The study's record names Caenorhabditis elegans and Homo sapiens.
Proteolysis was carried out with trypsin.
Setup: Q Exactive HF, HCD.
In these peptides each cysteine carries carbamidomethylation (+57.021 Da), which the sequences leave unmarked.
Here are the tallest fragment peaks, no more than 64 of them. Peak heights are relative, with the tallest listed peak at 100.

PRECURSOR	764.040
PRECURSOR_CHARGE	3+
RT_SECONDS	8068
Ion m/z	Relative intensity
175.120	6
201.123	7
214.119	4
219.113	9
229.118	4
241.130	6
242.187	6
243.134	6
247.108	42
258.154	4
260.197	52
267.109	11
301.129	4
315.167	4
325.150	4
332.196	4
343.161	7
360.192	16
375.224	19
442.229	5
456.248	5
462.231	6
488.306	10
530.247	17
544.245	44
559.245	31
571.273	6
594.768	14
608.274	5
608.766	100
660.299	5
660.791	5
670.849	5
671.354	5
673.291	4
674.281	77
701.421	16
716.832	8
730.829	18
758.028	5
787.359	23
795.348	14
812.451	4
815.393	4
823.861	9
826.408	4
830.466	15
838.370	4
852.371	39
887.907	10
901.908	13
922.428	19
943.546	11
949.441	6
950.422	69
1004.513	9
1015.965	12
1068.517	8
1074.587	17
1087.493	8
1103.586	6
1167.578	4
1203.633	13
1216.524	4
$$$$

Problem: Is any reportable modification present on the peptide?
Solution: Yes, record deamidation on N5.

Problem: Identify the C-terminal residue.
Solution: K, lysine.

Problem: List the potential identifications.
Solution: TREGN[Deamidated]DLYHEMIEGGVIDLK
Probability correct: 95%
Next best: n/a

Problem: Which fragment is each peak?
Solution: 201.12 is internal DL-CO, 214.12 is internal GGV, 229.12 is internal DL, 241.13 is b2-NH3, 242.19 is y2-H2O, 243.13 is internal IE, 258.15 is b2, 260.20 is y2, 267.11 is internal HE, 301.13 is internal YH, 343.16 is internal EGGV, 375.22 is y3, 488.31 is y4, 544.25 is b9²⁺, 559.25 is b5, 608.77 is b10²⁺, 670.85 is y12²⁺, 671.35 is y12²⁺+i, 674.28 is b6, 701.42 is y7, 730.83 is b12²⁺, 787.36 is b7, 795.35 is b13²⁺, 812.45 is y8-H2O, 823.86 is b14²⁺, 830.47 is y8, 852.37 is b15²⁺, 901.91 is b16²⁺, 922.43 is a8, 943.55 is y9, 949.44 is b17-H2O²⁺, 950.42 is b8, 1015.97 is b18²⁺, 1074.59 is y10, 1203.63 is y11, 1216.52 is b10

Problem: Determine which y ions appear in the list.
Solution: y2, y3, y4, y7, y8, y9, y10, y11 and y12.

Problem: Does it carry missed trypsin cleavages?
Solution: 1, located after R2.